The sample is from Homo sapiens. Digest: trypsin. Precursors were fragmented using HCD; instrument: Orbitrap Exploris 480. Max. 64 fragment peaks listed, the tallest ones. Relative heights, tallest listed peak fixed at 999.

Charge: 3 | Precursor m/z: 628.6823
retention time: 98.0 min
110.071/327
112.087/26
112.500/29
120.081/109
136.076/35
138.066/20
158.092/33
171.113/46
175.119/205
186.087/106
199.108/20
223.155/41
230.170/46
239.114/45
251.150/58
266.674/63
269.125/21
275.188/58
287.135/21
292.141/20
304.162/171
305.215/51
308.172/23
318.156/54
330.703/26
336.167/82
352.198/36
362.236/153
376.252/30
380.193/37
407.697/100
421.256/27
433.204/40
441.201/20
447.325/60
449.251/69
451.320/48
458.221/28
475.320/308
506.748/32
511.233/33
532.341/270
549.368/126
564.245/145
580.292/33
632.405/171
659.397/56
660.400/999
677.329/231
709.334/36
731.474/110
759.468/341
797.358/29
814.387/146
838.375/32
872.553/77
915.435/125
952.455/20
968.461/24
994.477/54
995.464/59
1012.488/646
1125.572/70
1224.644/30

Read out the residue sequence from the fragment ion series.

The precursor sits at m/z 628.6823 with charge 3+, so the neutral mass is 1883.025 Da.

y series, C-terminal end first, starting from the mass of water plus a proton (19.018):
y1 175.119: +156.101 = R
y2 304.162: +129.043 = E
y3 433.204: +129.042 = E
y4 564.245: +131.041 = M
y5 677.329: +113.084 = L/I
y6 814.387: +137.058 = H
y7 915.435: +101.048 = T
y8 1012.488: +97.053 = P
y9 1125.572: +113.084 = L/I
y10 1224.644: +99.072 = V
From the end of the y ladder to the whole peptide (MH+): 659.39 = a stretch of undetermined residues

Reading from the N-terminal end, the b series starts at a proton (1.007):
b1 362.236: +361.229 = G with the terminal +304.21
b2 475.320: +113.084 = L/I
b3 532.341: +57.021 = G
b4 660.400: +128.059 = Q
b5 759.468: +99.068 = V
b6 872.553: +113.085 = L/I

The matching sequence is (tmtpro)-GIGQVLPTHLMEER, which has a calculated mass of 1883.026 Da. The ladders do not distinguish L from I.

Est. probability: 99%
Interpreted peaks: y1 = 175.119, y2 = 304.162, y3 = 433.204, y4 = 564.245, y5 = 677.329, y6 = 814.387, y6++ = 407.697, y7 = 915.435, y7++ = 458.221, y8 = 1012.488, y8++ = 506.748, y9 = 1125.572, y10 = 1224.644, b1 = 362.236, b2 = 475.320, b3 = 532.341, b4 = 660.400, b5 = 759.468, b6 = 872.553, y1-NH3 = 158.092, y2-NH3 = 287.135, y6-NH3 = 797.358, y8-H2O = 994.477, y8-NH3 = 995.464, a2 = 447.325, a4 = 632.405, a5 = 731.474, internal IG = 171.113, internal GQ = 186.087, internal PT = 199.108, internal HL-CO = 223.155, internal TH = 239.114, internal HL = 251.150, internal PTH-H2O = 318.156, internal PTH = 336.167, internal THL = 352.198, internal LPTH = 449.251, internal HLME = 511.233, internal PTHLM = 580.292, internal PTHLME = 709.334, immonium H = 110.071, immonium R-NH3 = 112.087, tag ion = 305.215